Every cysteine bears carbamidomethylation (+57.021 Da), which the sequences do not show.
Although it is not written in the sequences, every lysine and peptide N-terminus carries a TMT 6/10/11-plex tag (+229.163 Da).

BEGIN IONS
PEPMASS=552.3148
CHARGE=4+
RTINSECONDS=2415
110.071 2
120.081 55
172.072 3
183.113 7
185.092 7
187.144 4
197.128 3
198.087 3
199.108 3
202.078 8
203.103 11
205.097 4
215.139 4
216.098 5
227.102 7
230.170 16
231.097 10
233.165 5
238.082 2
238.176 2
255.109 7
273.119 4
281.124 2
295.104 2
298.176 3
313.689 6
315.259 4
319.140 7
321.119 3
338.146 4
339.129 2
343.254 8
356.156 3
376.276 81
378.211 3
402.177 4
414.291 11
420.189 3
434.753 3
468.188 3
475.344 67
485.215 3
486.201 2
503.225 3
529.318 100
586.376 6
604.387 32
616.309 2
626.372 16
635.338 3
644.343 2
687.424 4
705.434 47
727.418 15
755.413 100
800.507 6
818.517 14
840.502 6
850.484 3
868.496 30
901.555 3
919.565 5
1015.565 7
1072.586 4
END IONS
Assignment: LADPEIFGNTTLTEVK
Certainty: 50%
Next best: LADPELFGNTTLTEVK (prob. 50%)
Precursor neutral mass: 2205.230 Da
Fragment matches for the first candidate:
- 120.081: immonium F
- 172.072: GN internal
- 185.092: TT-H2O internal
- 187.144: TL-CO internal
- 197.128: TL-H2O internal
- 198.087: NT-H2O internal
- 199.108: PE-CO internal
- 203.103: TT internal
- 205.097: FG internal
- 215.139: TL internal
- 216.098: NT internal
- 227.102: PE internal
- 230.170: whole tag
- 231.097: TE internal
- 238.176: y2²⁺
- 255.109: GNT-H2O internal
- 273.119: GNT internal
- 315.259: a1
- 319.140: FGN internal
- 343.254: b1
- 376.276: y1
- 414.291: b2
- 420.189: FGNT internal
- 475.344: y2
- 529.318: b3
- 586.376: y3-H2O
- 604.387: y3
- 626.372: b4
- 687.424: y4-H2O
- 705.434: y4
- 727.418: a5
- 755.413: b5
- 800.507: y5-H2O
- 818.517: y5
- 840.502: a6
- 850.484: b6-H2O
- 868.496: b6
- 901.555: y6-H2O
- 919.565: y6
- 1015.565: b7
- 1072.586: b8

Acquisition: Derived from Chryseobacterium sp. P567. Sample details: strain: WX1; material: cells; time: 24 h; medium: doxycycline degradation medium. Digest: trypsin. These are HCD spectra acquired on Orbitrap Exploris 480.